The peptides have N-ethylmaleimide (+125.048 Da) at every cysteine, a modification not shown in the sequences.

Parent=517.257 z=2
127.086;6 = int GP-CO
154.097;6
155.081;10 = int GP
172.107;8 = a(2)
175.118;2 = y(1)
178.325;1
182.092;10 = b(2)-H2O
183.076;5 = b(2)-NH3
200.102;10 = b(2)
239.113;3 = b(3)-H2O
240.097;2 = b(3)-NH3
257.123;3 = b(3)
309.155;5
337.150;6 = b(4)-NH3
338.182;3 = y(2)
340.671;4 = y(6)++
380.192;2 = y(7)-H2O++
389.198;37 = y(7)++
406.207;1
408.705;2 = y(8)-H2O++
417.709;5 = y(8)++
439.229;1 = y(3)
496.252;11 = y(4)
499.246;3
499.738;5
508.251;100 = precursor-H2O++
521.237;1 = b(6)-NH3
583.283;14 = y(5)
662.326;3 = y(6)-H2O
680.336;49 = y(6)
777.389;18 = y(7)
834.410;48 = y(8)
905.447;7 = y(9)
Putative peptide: QAGPPSGTYR
P(correct): 99%
Alternatives: nothing close
Elemental formula: C44H68N14O15 | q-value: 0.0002 | Observed mass: 1032.499 Da | Residues whose order the peaks leave open: none

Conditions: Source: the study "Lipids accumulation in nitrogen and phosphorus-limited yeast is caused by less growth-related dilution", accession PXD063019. The study covers Yarrowia lipolytica and Rhodotorula toruloides. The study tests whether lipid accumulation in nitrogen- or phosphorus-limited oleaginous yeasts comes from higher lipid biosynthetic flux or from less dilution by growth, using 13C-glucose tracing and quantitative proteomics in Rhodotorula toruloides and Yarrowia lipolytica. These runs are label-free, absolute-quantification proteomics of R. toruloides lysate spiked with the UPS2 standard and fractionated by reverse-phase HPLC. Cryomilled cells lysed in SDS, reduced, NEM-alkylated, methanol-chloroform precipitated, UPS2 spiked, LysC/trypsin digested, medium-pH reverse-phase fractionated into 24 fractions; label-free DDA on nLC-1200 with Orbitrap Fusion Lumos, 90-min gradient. Experimental condition: strain: IFO0880; material: cells; method: label-free data-dependent acquisition, Orbitrap Fusion Lumos. Cleaved with trypsin. Fragmentation was done with HCD.